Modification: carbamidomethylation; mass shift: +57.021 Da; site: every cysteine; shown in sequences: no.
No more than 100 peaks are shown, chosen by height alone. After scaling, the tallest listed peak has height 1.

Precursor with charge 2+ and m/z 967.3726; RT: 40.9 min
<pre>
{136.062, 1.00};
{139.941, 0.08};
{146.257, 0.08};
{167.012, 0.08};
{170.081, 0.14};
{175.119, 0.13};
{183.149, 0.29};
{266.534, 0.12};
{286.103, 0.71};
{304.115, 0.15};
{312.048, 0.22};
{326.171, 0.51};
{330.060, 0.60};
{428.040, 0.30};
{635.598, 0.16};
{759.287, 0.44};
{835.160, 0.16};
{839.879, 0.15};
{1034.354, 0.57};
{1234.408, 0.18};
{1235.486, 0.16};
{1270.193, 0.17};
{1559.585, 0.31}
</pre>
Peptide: SDTAPLDAECDCYTCR (prob. 0.90)
Share of listed intensity explained: 45%
Bond coverage: 6 of 15
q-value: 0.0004
Order not shown by the fragments: S1-T3, P5-D7, A8-E9, C10-D11, C12-C15
Interpreted peaks: 175.119 is y1; 286.103 is b3-H2O; 304.115 is b3; 326.171 is int(PLD); 759.287 is y5; 1034.354 is y7; 1234.408 is y9; 1559.585 is y12

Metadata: Proteolysis was carried out with trypsin.